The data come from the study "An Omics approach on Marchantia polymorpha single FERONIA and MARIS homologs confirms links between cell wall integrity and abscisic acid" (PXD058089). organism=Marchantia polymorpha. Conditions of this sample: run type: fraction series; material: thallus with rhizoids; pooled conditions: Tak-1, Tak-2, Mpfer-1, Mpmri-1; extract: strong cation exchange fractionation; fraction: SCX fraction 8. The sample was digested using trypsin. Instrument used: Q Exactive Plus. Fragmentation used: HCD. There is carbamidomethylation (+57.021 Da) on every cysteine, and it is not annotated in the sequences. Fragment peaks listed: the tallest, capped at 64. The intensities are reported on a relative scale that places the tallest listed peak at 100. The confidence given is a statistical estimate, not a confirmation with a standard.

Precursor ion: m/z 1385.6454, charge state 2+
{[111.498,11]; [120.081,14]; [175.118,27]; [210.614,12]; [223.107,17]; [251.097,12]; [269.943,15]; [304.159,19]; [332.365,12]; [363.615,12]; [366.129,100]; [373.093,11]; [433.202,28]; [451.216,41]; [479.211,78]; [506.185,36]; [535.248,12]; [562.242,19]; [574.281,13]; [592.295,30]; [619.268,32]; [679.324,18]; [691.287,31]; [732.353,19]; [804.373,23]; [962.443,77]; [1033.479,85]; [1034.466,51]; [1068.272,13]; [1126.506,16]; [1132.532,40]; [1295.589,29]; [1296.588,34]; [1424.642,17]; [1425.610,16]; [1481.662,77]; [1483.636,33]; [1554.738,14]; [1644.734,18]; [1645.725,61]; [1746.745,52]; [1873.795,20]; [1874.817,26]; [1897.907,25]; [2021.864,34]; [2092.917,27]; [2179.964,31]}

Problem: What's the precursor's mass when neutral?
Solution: Taking the proton mass 1.00728 off the m/z and then multiplying by 2 gives 2769.276 Da.

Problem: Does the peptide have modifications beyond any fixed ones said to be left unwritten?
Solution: No.

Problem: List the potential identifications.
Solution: SYDIISAFQTYGEYVAGTLEEEER
Confidence: near certain

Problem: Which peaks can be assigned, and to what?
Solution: 366.129 is b3; 1033.479 is y9; 479.211 is b4; 962.443 is y8; 1481.662 is y13; 451.216 is a4; 1132.532 is y10; 1296.588 is y11 13C; 691.287 is y5; 592.295 is b5; 1295.589 is y11; 433.202 is y3; 175.118 is y1; 804.373 is y6; 732.353 is b7-H2O; 304.159 is y2; 562.242 is y4; 1644.734 is y14; 679.324 is b6; 223.107 is a2; 1424.642 is y12; 120.081 is Imm-F; 574.281 is b5-H2O; 251.097 is b2